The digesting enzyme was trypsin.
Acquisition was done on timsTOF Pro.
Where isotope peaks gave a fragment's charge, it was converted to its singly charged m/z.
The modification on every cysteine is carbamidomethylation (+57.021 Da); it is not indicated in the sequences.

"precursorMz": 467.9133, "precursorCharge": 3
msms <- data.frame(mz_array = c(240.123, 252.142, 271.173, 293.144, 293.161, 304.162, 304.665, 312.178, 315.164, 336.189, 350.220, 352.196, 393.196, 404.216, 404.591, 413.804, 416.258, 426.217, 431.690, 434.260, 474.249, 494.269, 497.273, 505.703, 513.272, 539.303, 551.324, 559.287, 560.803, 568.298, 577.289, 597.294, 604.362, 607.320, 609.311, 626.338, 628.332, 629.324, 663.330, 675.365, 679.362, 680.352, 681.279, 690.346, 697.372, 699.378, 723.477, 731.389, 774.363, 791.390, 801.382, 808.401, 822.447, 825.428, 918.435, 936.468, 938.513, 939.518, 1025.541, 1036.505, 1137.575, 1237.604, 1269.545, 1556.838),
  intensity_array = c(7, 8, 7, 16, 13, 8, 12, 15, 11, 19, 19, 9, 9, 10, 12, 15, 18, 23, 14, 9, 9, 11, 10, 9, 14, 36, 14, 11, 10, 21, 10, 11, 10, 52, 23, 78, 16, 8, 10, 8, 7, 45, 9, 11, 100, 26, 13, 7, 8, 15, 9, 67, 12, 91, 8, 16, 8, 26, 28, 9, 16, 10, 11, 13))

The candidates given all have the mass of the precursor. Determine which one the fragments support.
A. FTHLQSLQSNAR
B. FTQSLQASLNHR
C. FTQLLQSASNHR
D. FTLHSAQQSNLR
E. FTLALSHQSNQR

Answer B: FTQSLQASLNHR. Ion matches (b and y): 0 for A, 10 for B, 4 for C, 1 for D and 0 for E.

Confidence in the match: 99%
Assignments: y2 312.178, y3 426.217, y4 539.303, y5 626.338, y6 697.372, y7 825.428, y8 938.513, y9 1025.541, y9(2+) 513.272, b5 577.289, y5-17 609.311, y5-18(2+) 304.665, y6-18 679.362, y6-17 680.352, y7-17 808.401, y7-18(2+) 404.216, y10-18(2+) 568.298, y11-17 1237.604, b5-18 559.287, int SLN 315.164